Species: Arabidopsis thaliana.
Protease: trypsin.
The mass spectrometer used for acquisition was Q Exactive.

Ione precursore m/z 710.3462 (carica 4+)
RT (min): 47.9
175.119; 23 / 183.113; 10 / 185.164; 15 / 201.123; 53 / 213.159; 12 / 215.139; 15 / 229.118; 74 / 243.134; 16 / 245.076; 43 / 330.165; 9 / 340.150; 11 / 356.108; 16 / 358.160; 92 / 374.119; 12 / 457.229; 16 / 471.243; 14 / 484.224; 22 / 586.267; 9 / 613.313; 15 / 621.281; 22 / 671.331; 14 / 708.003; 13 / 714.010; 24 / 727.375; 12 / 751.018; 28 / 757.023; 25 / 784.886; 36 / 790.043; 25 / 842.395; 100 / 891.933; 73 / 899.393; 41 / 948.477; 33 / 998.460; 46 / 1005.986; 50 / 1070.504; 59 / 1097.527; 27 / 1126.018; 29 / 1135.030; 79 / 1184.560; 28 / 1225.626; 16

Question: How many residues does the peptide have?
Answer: A total of 24 residues.

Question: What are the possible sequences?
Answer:
1) IDELVEEDLVDDLDKVVFMHGHDR - confident, 99%

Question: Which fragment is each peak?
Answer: 175.119 (y1); 185.164 (int(LV-28)); 201.123 (a2); 213.159 (int(LV)); 215.139 (int(EL-28)); 229.118 (b2); 243.134 (int(EL)); 245.076 (int(DE)); 330.165 (a3); 340.150 (b3-18); 356.108 (int(EED-18)); 358.160 (b3); 374.119 (int(EED)); 457.229 (int(DELV)); 471.243 (b4); 484.224 (y4); 613.313 (y10^2); 621.281 (y5); 714.010 (y18^3); 727.375 (y12^2); 757.023 (y19^3); 784.886 (y13^2); 790.043 (y20^3); 842.395 (y14^2); 891.933 (y15^2); 899.393 (y7); 948.477 (y16^2); 998.460 (y8); 1005.986 (y17^2); 1070.504 (y18^2); 1097.527 (y9); 1126.018 (y19-18^2); 1135.030 (y19^2); 1184.560 (y20^2); 1225.626 (y10)

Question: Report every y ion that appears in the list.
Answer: y1, y4, y5, y7, y8, y9, y10, y12, y13, y14, y15, y16, y17, y18, y19 and y20.

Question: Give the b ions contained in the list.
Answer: b2, b3 and b4.